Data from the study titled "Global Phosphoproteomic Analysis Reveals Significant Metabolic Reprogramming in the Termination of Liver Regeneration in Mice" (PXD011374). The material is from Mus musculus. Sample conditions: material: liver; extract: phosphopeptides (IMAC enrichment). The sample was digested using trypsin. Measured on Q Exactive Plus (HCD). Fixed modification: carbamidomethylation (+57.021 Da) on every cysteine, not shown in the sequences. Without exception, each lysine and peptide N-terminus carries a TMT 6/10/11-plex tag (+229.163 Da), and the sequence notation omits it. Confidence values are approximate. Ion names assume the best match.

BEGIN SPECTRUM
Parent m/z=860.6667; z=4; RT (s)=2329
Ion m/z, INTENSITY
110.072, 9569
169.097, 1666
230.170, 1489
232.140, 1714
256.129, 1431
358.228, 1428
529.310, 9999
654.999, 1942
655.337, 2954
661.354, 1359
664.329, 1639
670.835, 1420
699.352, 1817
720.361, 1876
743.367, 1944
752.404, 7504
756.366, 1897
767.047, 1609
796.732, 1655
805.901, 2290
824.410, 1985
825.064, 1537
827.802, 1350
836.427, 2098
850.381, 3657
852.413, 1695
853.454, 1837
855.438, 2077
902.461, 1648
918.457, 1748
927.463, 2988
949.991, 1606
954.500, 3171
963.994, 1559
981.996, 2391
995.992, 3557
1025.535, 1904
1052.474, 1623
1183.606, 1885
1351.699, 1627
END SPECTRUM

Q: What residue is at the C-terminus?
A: The residue is arginine (R).

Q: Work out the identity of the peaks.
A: 232.140 [y2+ +GR]; 529.310 [y5+ +PSL]; 850.381 [y8+ +PGS[+79.9663]]; 1052.474 [y10+ +TT]; 358.228 [b1+ +Q]; 661.354 [b4+ +VM[+15.9949]G]; 902.461 [b7+ +PSG]; 670.835 [b11++]; 699.352 [b12++ +G]; 756.366 [b13++ +N]; 805.901 [b14++ +V]; 855.438 [b15++ +V]; 927.463 [b17++ +SG]; 995.992 [b18++ +H]; 664.329 [b18+++]; 720.361 [b20+++ +PA]; 796.732 [b23+++ +SAA]; 752.404 [y8-H3PO4+]; 853.454 [y9-H3PO4+]; 954.500 [y10-H3PO4+]; 1025.535 [y11-H3PO4+]; 1183.606 [y13-H3PO4+]; 1351.699 [y15-H3PO4+]; 918.457 [b17-H2O++]; 169.097 [internal PA]; 256.129 [internal PAS]; 110.072 [immonium H]; 230.170 [cleaved tag]

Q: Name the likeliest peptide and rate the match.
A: QVM[+15.9949]GPSGPGFHGNVVSGHPASAATTPGS[+79.9663]PSLGR
Probability: 0.99

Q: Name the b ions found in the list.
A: b1, b4, b7, b11, b12, b13, b14, b15, b17, b18, b20 and b23.

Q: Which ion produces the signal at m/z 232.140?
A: That peak, m/z 232.140, is y2+: the last 2 residues (GR), charge 1+.

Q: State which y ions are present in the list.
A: y2, y5, y8 and y10.